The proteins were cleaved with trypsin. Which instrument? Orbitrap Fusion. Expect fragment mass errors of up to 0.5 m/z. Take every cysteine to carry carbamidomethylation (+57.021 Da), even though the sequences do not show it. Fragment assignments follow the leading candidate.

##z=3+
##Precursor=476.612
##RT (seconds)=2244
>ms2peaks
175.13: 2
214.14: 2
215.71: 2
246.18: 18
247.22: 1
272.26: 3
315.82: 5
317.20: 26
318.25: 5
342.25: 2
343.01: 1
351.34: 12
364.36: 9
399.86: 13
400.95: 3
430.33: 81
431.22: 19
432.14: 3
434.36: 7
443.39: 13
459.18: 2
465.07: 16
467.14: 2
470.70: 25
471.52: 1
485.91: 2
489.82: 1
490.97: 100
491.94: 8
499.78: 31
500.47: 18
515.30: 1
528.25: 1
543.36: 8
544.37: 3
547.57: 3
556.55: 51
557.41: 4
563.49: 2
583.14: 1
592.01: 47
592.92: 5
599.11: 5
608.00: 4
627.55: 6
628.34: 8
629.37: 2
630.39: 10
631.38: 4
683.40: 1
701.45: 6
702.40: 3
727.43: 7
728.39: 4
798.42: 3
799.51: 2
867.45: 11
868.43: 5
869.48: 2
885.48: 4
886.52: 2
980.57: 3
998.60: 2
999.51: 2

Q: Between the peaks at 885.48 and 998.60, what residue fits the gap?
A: Peak-to-peak difference 113.12; matches leucine or isoleucine (L/I), residue mass 113.08.

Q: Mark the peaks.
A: 175.13 y1, 246.18 y2, 317.20 y3, 430.33 y4, 215.71 y4^2, 543.36 y5, 272.26 y5^2, 630.39 y6, 315.82 y6^2, 701.45 y7, 351.34 y7^2, 608.00 y12^2, 214.14 b2, 515.30 b5, 628.34 b6, 727.43 b7, 364.36 b7^2, 798.42 b8, 399.86 b8^2, 885.48 b9, 443.39 b9^2, 998.60 b10, 499.78 b10^2, 556.55 b11^2, 592.01 b12^2, 627.55 b13^2, 342.25 y7-H2O^2, 867.45 b9-H2O, 434.36 b9-H2O^2, 980.57 b10-H2O, 490.97 b10-H2O^2, 470.70 p-H2O^3, 431.22 y4 13C, 544.37 y5 13C, 629.37 b6 13C, 631.38 y6 13C, 702.40 y7 13C, 728.39 b7 13C, 799.51 b8 13C, 886.52 b9 13C, 999.51 b10 13C

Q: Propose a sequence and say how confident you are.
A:
* VNATELVASIIAAR [very high, 99%]

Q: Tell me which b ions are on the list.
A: b2, b5, b6, b7, b8, b9, b10, b11, b12 and b13.